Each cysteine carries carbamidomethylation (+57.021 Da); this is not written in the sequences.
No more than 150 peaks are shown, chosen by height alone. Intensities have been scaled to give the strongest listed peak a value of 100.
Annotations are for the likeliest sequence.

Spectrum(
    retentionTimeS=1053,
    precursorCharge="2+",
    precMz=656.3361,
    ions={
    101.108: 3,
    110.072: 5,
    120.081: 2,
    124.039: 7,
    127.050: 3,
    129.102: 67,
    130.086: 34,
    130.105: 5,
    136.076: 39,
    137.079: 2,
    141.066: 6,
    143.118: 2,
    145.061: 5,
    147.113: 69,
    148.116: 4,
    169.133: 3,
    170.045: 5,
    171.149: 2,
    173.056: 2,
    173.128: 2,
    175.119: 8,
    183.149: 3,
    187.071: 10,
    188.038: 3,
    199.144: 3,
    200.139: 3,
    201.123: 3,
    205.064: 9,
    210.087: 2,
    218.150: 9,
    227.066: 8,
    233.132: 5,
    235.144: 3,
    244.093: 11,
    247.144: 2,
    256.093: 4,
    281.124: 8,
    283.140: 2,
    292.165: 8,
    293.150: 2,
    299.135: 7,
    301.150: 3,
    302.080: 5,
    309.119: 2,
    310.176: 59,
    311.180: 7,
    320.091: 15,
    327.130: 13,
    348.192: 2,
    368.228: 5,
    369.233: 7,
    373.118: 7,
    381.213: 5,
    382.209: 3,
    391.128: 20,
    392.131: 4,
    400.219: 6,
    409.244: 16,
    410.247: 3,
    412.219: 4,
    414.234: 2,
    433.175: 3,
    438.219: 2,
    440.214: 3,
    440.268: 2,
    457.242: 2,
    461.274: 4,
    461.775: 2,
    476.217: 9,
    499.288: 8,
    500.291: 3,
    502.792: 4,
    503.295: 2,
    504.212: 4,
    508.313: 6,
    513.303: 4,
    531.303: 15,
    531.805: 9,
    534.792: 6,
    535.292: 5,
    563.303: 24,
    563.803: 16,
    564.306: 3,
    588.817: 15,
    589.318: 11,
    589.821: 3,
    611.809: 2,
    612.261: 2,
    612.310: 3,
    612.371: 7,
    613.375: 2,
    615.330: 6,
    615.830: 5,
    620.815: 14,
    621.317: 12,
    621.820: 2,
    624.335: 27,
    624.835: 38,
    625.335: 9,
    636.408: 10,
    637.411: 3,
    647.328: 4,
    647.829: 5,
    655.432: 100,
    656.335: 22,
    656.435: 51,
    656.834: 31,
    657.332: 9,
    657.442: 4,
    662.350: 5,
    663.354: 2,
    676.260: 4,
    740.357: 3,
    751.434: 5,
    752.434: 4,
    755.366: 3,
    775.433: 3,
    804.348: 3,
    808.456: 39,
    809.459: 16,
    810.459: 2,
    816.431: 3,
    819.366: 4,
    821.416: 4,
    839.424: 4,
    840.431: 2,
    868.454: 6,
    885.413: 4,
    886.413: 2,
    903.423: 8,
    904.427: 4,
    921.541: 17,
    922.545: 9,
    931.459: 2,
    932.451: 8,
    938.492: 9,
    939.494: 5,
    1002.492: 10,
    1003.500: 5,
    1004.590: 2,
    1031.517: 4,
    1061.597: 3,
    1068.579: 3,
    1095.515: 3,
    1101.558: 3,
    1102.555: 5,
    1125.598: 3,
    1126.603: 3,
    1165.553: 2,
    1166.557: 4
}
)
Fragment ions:
147.113 y1 +K
310.176 y2 +Y
409.244 y3 +V
508.313 y4 +V
636.408 y5 +K
751.434 y6 +D
808.456 y7 +G
921.541 y8 +I
461.274 y8(2+)
1068.579 y9 +M[Oxidation]
534.792 y9(2+)
1125.598 y10 +G
563.303 y10(2+)
620.815 y11(2+) +N[Deamidated]
187.071 b2 +AN[Deamidated]
244.093 b3 +G
391.128 b4 +M[Oxidation]
504.212 b5 +I
676.260 b7 +GD
804.348 b8 +K
903.423 b9 +V
1002.492 b10 +V
1165.553 b11 +Y
129.102 y1-H2O
130.086 y1-NH3
292.165 y2-H2O
293.150 y2-NH3
502.792 y9-CH4SO(2+)
1061.597 y10-CH4SO
531.303 y10-CH4SO(2+)
588.817 y11-CH4SO(2+)
611.809 y11-H2O(2+)
170.045 b2-NH3
227.066 b3-NH3
327.130 b4-CH4SO
373.118 b4-H2O
440.214 b5-CH4SO
612.261 b7-CH4SO
740.357 b8-CH4SO
839.424 b9-CH4SO
885.413 b9-H2O
938.492 b10-CH4SO
1101.558 b11-CH4SO
476.217 a5
624.335 precursor-CH4SO(2+)
647.328 precursor-H2O(2+)
656.335 precursor(2+)
145.061 internal N[Deamidated]G-CO
171.149 internal VV-CO
173.056 internal N[Deamidated]G
199.144 internal VV
205.064 internal GM[Oxidation]
301.150 internal GDK
320.091 internal N[Deamidated]GM[Oxidation]
400.219 internal GDKV
414.234 internal IGDK
433.175 internal N[Deamidated]GM[Oxidation]I
101.108 imm(K)
136.076 imm(Y)
130.105 y1-H2O iso1
137.079 imm(Y) iso1
148.116 y1 iso1
311.180 y2 iso1
392.131 b4 iso1
410.247 y3 iso1
461.775 y8(2+) iso1
503.295 y9-CH4SO(2+) iso1
531.805 y10-CH4SO(2+) iso1
535.292 y9(2+) iso1
563.803 y10(2+) iso1
564.306 y10(2+) iso2
589.318 y11-CH4SO(2+) iso1
589.821 y11-CH4SO(2+) iso2
612.310 y11-H2O(2+) iso1
621.317 y11(2+) iso1
621.820 y11(2+) iso2
624.835 precursor-CH4SO(2+) iso1
625.335 precursor-CH4SO(2+) iso2
637.411 y5 iso1
647.829 precursor-H2O(2+) iso1
656.834 precursor(2+) iso1
657.332 precursor(2+) iso2
752.434 y6 iso1
809.459 y7 iso1
810.459 y7 iso2
840.431 b9-CH4SO iso1
886.413 b9-H2O iso1
904.427 b9 iso1
922.545 y8 iso1
939.494 b10-CH4SO iso1
1003.500 b10 iso1
1126.603 y10 iso1
Candidate: AN[Deamidated]GM[Oxidation]IGDKVVYK - 0.98
Mods: deamidation on N2 and oxidation on M4
Formula: C57H94N14O19S
Calculated mass: 1310.6540 Da
Backbone bonds with an ion: 11 of 11
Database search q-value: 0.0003
Source protein: Lipoprotein (Cthe_1098, A3DEF1)
Taxon: Acetivibrio thermocellus
Observed mass: 1310.658 Da

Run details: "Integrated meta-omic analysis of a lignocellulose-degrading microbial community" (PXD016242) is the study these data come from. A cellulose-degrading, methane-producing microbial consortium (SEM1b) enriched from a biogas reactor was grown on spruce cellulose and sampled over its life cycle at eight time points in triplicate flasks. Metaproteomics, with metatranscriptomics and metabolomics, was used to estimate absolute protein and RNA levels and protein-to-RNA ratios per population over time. Sample details: organism: SEM1b microbial consortium (Ruminiclostridium thermocellum, Coprothermobacter proteolyticus, Methanothermobacter thermautotrophicus and others); material: cells from culture; medium: spruce cellulose medium; time: 23 h. The proteins were cleaved with trypsin. Precursors were fragmented using HCD; instrument: Q Exactive.